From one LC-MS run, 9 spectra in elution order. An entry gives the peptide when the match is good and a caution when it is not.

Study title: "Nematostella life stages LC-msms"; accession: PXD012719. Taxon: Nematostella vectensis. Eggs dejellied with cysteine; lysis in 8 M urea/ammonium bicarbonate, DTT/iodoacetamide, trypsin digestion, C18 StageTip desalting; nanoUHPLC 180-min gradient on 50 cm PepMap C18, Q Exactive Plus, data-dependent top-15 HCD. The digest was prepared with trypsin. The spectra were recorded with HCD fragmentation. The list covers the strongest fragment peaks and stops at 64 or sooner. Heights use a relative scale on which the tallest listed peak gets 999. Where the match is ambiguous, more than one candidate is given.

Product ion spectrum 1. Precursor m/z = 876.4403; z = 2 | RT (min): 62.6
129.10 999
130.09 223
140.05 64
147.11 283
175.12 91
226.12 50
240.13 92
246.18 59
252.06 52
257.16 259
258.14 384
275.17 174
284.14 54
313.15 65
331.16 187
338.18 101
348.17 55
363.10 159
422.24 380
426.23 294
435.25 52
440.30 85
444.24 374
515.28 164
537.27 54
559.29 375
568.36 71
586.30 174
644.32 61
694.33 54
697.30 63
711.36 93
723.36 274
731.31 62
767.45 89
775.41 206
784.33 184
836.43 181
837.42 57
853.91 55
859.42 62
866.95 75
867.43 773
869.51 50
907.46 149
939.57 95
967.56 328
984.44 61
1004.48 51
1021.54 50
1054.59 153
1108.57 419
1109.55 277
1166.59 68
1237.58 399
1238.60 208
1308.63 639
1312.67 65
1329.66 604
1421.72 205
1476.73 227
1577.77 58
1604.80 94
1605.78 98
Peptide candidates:
1) RLGIQAQTVSC(+57.02)DFQK with an M+1 precursor | highly likely, 90%
Calculated monoisotopic mass: 1749.8832 Da
Marked peaks:
m/z 129.10: y1-H2O
m/z 867.43: precursor-NH3 2+
m/z 1329.66: b12
m/z 258.14: y2-NH3
m/z 422.24: y3
m/z 967.56: b9
m/z 426.23: b8-NH3 2+
m/z 147.11: y1
m/z 257.16: y2-H2O
m/z 1476.73: b13
m/z 130.09: y1-NH3
m/z 784.33: y6
m/z 275.17: y2
m/z 363.10: int(SC(+57.02)D)
m/z 1054.59: b10
m/z 939.57: a9
m/z 1604.80: b14
m/z 767.45: b7
m/z 440.30: b4
m/z 866.95: precursor-H2O 2+
m/z 568.36: b5
m/z 697.30: y5
m/z 984.44: y8
m/z 1577.77: y14-NH3
m/z 537.27: y4

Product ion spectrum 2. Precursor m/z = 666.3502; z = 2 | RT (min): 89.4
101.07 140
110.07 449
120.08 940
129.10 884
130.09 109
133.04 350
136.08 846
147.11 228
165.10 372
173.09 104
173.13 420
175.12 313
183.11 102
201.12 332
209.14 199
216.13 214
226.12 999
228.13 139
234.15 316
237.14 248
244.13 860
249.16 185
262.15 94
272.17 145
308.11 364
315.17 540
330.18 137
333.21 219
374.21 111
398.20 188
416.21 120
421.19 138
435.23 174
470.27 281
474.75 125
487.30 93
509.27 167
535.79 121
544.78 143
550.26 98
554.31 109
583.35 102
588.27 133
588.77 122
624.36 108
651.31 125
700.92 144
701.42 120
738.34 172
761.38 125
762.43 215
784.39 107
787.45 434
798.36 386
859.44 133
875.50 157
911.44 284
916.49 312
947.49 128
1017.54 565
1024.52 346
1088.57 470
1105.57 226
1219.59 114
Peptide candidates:
1) (+43.01)-SIATEGFLHVSK | highly likely, 85%
Calculated monoisotopic mass: 1330.6881 Da; Error: -1.7 ppm
Marked peaks:
m/z 226.12: b2-H2O
m/z 120.08: imm(F)
m/z 129.10: y1-H2O
m/z 244.13: b2
m/z 1017.54: y9
m/z 315.17: b3
m/z 1088.57: y10
m/z 110.07: imm(H)
m/z 787.45: y7
m/z 234.15: y2
m/z 916.49: y8
m/z 470.27: y4
m/z 237.14: int(HV)
m/z 147.11: y1
m/z 333.21: y3
m/z 216.13: a2
m/z 209.14: int(HV-CO)
m/z 398.20: b4-H2O
m/z 509.27: y9 2+
m/z 535.79: y10-H2O 2+
m/z 416.21: b4
m/z 130.09: y1-NH3
m/z 173.09: int(AT)
m/z 583.35: y5

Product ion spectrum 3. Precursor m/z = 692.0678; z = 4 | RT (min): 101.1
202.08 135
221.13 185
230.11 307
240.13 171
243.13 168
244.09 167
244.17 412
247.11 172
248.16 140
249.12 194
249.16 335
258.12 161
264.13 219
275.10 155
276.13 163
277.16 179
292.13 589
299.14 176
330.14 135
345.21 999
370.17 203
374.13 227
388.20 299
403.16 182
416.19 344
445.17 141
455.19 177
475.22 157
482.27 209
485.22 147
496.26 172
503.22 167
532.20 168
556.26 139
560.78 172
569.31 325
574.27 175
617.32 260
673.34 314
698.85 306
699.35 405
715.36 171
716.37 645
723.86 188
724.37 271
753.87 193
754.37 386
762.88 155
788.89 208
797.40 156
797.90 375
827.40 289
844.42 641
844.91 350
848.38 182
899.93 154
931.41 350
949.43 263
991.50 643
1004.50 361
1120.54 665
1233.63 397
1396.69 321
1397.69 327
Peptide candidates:
1) TGAWSAGSNDQYQYLEFQFSHPTK with an M+3 precursor | more likely than not, 75%
2) TGAWSAGSN(+0.98)DQYQYLEFQFSHPTK with an M+2 precursor | less likely, 15%
Marked peaks under the best match:
m/z 345.21: y3
m/z 1120.54: y9
m/z 716.37: y6
m/z 991.50: y8
m/z 292.13: int(QY)
m/z 699.35: y6-NH3
m/z 1233.63: y10
m/z 754.37: y12-NH3 2+
m/z 416.19: b4
m/z 249.16: int(YL-CO)
m/z 1397.69: y11 M+1
m/z 569.31: y5
m/z 1396.69: y11
m/z 230.11: b3
m/z 698.85: y11 2+
m/z 388.20: a4
m/z 827.40: y7-NH3
m/z 617.32: y10 2+
m/z 374.13: int(GSND)
m/z 264.13: int(QY-CO)
m/z 482.27: y4
m/z 753.87: y12-H2O 2+
m/z 277.16: int(YL)
m/z 455.19: int(YQY)
m/z 574.27: b6
m/z 496.26: y8 2+
m/z 560.78: y9 2+
m/z 243.13: int(LE)
m/z 244.09: int(DQ)
m/z 503.22: b5
m/z 276.13: int(FQ)
m/z 258.12: int(AW)
m/z 762.88: y12 2+
m/z 899.93: y14-NH3 2+
m/z 485.22: b5-H2O
m/z 445.17: int(SNDQ)
m/z 248.16: y2
m/z 556.26: b6-H2O
m/z 202.08: int(SN)
m/z 330.14: int(AGSN)

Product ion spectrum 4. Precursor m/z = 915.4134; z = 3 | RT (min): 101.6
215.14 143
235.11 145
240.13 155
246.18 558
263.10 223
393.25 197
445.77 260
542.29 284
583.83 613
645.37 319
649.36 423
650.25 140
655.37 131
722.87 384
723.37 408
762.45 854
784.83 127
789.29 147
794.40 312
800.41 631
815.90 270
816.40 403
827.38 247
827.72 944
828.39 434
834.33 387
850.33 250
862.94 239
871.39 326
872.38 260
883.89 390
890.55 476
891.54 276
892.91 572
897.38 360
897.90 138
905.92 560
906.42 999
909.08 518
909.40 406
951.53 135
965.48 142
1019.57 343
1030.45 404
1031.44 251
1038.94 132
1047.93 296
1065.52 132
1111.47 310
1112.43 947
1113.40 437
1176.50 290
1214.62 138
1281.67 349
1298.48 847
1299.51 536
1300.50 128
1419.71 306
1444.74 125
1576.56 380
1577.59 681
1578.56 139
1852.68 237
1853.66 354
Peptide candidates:
1) FDEGRNDYDGEYDFEKIQQFVK with an M+2 precursor | almost certain, 99%
Calculated monoisotopic mass: 2741.2245 Da
Marked peaks:
m/z 1112.43: b9
m/z 827.72: y20 3+ M+1
m/z 762.45: y6
m/z 1298.48: b11
m/z 583.83: y9 2+
m/z 246.18: y2
m/z 909.08: precursor-NH3 3+
m/z 890.55: y7
m/z 649.36: y5
m/z 723.37: y11 2+ M+1
m/z 816.40: y13 2+ M+1
m/z 834.33: b7
m/z 722.87: y11 2+
m/z 1576.56: b13
m/z 1281.67: y10
m/z 1019.57: y8
m/z 1111.47: b18 2+
m/z 815.90: y13 2+
m/z 445.77: y7 2+
m/z 827.38: y20 3+
m/z 1852.68: b15
m/z 263.10: b2
m/z 393.25: y3
m/z 235.11: a2
m/z 1038.94: b17-NH3 2+
m/z 1444.74: y11

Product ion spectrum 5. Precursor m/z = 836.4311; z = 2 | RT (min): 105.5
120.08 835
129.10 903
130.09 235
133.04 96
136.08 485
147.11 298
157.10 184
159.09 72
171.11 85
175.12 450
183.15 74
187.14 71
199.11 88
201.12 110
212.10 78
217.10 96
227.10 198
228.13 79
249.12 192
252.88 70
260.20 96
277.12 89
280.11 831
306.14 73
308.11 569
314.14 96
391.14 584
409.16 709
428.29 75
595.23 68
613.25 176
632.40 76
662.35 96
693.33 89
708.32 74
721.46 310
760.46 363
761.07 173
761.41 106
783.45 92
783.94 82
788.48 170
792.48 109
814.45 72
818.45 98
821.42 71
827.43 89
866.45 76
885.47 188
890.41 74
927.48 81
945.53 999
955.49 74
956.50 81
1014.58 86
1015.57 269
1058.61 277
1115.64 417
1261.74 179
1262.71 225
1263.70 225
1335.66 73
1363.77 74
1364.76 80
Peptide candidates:
1) C(+57.02)FTFGIGQGASTALIK with an M+1 precursor | almost certain, 99%
Calculated monoisotopic mass: 1669.8498 Da
Marked peaks:
m/z 945.53: y10
m/z 129.10: y1-H2O
m/z 120.08: imm(F)
m/z 280.11: a2
m/z 409.16: b3
m/z 391.14: b3-H2O
m/z 308.11: b2
m/z 1115.64: y12
m/z 760.46: y8
m/z 147.11: y1
m/z 1058.61: y11
m/z 130.09: y1-NH3
m/z 1262.71: y13
m/z 249.12: int(FT)
m/z 613.25: b5
m/z 260.20: y2
m/z 314.14: int(GQGA)
m/z 133.04: a1
m/z 827.43: precursor-NH3 2+
m/z 171.11: int(GI)
m/z 1364.76: y14 M+1
m/z 228.13: int(GIG)
m/z 632.40: y6
m/z 708.32: b6-H2O
m/z 1363.77: y14
m/z 306.14: int(TFG)
m/z 595.23: b5-H2O

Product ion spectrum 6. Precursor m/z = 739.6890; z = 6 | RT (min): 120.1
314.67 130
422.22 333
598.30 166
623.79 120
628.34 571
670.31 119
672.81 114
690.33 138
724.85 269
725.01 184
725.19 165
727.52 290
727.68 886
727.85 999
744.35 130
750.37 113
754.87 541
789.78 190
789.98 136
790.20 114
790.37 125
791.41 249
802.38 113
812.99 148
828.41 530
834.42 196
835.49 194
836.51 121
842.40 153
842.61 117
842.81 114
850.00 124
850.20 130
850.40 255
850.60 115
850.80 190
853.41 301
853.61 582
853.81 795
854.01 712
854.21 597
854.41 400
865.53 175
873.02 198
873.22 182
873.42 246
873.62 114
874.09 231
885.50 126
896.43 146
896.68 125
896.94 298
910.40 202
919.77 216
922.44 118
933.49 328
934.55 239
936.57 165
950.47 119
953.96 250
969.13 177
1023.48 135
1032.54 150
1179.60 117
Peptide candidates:
1) APGFDDRHNLYQLFHYLNHWNHFGSC(+57.02)YRPAALNIMR with an M+2 precursor | about even, 40%
2) APGFDDRHNLYQLFHYLN(+0.98)HWNHFGSC(+57.02)YRPAALNIMR with an M+1 precursor | less likely, 10%
3) APGFDDRHN(+0.98)LYQLFHYLNHWNHFGSC(+57.02)YRPAALNIMR with an M+1 precursor | less likely, 10%
Marked peaks under the best match:
m/z 727.85: y35 6+ M+2
m/z 727.68: y35 6+ M+1
m/z 754.87: y13 2+
m/z 828.41: y14 2+
m/z 896.94: y15 2+
m/z 727.52: y35 6+
m/z 953.96: y16 2+
m/z 874.09: y21 3+
m/z 919.77: y22 3+
m/z 598.30: y15 3+
m/z 842.40: b20 3+
m/z 885.50: y8

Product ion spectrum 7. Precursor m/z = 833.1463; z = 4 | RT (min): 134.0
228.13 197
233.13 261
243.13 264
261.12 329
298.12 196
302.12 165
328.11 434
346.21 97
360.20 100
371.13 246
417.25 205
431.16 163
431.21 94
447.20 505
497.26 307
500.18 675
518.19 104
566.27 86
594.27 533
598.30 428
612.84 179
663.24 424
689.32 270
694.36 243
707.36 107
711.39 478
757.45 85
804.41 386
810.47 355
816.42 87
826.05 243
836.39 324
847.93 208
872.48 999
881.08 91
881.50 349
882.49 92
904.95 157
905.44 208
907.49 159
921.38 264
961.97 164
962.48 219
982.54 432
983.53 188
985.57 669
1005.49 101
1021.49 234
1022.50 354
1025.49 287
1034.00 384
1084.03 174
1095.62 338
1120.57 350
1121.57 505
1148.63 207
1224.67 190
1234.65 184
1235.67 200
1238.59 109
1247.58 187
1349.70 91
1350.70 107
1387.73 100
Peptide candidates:
1) LEPYWFPDDVGSNNSGYYELTAVLTHQGR with an M+1 precursor | almost certain, 98%
Calculated monoisotopic mass: 3327.5473 Da
Marked peaks:
m/z 594.27: int(PYWF)
m/z 447.20: int(PYW)
m/z 711.39: y6
m/z 328.11: int(PDD)
m/z 982.54: y9
m/z 598.30: y5
m/z 804.41: y14 2+
m/z 1034.00: y19 2+
m/z 810.47: y7
m/z 881.50: y8
m/z 1095.62: y10
m/z 497.26: y4
m/z 1025.49: y19-NH3 2+
m/z 689.32: b5
m/z 243.13: b2
m/z 694.36: y12 2+
m/z 962.48: y17 2+ M+1
m/z 847.93: y15 2+
m/z 1224.67: y11
m/z 612.84: y11 2+
m/z 961.97: y17 2+
m/z 904.95: y16 2+
m/z 1005.49: y18 2+
m/z 360.20: y3
m/z 1387.73: y12

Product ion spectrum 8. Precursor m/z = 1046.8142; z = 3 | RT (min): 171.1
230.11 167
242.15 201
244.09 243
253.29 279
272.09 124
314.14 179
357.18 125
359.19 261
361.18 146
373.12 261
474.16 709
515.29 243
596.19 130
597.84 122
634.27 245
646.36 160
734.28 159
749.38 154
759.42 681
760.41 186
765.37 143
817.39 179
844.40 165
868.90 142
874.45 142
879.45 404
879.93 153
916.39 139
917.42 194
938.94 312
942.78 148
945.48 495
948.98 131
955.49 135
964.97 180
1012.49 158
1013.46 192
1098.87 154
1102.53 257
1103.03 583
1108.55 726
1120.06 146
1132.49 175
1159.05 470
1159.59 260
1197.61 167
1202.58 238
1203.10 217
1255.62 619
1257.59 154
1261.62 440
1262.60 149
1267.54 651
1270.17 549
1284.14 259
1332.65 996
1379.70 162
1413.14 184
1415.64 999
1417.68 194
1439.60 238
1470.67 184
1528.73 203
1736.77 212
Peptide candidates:
1) TPDC(+57.02)PYSLFEGLAGTIC(+57.02)FYADLMRPDK with an M+1 precursor | almost certain, 99%
Calculated monoisotopic mass: 3136.4344 Da
Marked peaks:
m/z 1415.64: y11
m/z 1332.65: y23 2+
m/z 1108.55: y9
m/z 474.16: b4
m/z 759.42: y6
m/z 1267.54: b11
m/z 1255.62: y10
m/z 1103.03: y19 2+ M+1
m/z 945.48: y8
m/z 1159.05: y20 2+
m/z 373.12: int(PDC(+57.02))
m/z 359.19: y3
m/z 1284.14: y22 2+
m/z 1102.53: y19 2+
m/z 515.29: y4
m/z 1202.58: y21 2+
m/z 1528.73: y12
m/z 242.15: int(GLA)
m/z 314.14: b3
m/z 230.11: int(AGT)
m/z 734.28: b6
m/z 874.45: y7
m/z 916.39: b8-H2O

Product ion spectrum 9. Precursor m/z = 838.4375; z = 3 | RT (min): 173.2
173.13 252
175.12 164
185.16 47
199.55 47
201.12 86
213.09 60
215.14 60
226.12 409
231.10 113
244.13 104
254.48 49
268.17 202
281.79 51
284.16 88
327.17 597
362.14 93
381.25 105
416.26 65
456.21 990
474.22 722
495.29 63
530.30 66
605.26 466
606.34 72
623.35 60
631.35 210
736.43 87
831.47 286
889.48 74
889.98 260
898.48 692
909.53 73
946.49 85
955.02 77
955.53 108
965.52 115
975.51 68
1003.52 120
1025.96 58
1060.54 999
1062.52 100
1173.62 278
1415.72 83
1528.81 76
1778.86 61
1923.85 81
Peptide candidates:
1) (+43.01)-SITEMLPGILNQLGGDSLTNLQR | highly likely, 90%
Calculated monoisotopic mass: 2512.2955 Da; Error: -1.9 ppm
Marked peaks:
m/z 1060.54: y10
m/z 456.21: b4-H2O
m/z 474.22: b4
m/z 898.48: y17 2+
m/z 327.17: b3-H2O
m/z 605.26: b5
m/z 226.12: b2-H2O
m/z 831.47: y7
m/z 1173.62: y11
m/z 889.98: y17-NH3 2+
m/z 173.13: int(SL-CO)
m/z 631.35: y5
m/z 268.17: int(LPG)
m/z 175.12: y1
m/z 1003.52: y9
m/z 231.10: int(TE)
m/z 955.53: y18 2+ M+1
m/z 381.25: int(LPGI)
m/z 244.13: b2
m/z 362.14: int(TEM)
m/z 201.12: int(SL)
m/z 946.49: y8
m/z 1415.72: y13
m/z 955.02: y18 2+
m/z 1528.81: y14
m/z 889.48: y17-H2O 2+
m/z 530.30: y4
m/z 416.26: y3
m/z 495.29: int(PGILN)
m/z 623.35: int(PGILNQ)
m/z 215.14: int(IT)
m/z 213.09: int(TE-H2O)